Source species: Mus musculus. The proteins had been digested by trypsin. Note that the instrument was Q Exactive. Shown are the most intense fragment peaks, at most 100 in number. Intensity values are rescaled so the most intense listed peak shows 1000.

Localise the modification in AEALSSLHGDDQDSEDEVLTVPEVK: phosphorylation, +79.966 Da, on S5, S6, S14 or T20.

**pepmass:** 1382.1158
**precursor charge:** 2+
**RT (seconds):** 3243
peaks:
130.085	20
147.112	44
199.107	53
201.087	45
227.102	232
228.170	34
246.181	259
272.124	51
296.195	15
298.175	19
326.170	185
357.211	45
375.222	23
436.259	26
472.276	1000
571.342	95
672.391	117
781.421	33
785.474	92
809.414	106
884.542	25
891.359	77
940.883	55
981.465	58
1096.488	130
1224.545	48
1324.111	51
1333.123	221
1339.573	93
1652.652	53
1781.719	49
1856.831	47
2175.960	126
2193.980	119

S14 accounts for y6 at 672.391, y7 at 785.474 and y8 at 884.542, which T20 cannot do. ion(s): b8 at 809.414, b11 at 1096.488 and b13 at 1339.573 | fits: S14 | does not fit: S6. b8 at 809.414, b11 at 1096.488 and b13 at 1339.573: consistent with S14, not with S5. S14 is the modified position, so the peptide reads AEALSSLHGDDQDS(ph)EDEVLTVPEVK.

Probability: 0.99
Fragment assignments:
472.28,y4
246.18,y2
227.10,int(PE)
1333.12,precursor-H3PO4++
326.17,int(VPE)
1096.49,b11
2193.98,b21-H3PO4
672.39,y6
809.41,b8
571.34,y5
1339.57,b13
785.47,y7
891.36,b17-H3PO4++
981.47,b10
940.88,b18-H3PO4++
199.11,int(PE-CO)
1652.65,b16-H3PO4
272.12,b3
1781.72,b17-H3PO4
1224.55,b12
1856.83,y17-H3PO4
201.09,b2
357.21,y3-H2O
147.11,y1
228.17,y2-H2O
781.42,a8
884.54,y8
375.22,y3
130.09,y1-NH3
298.18,int(TVP)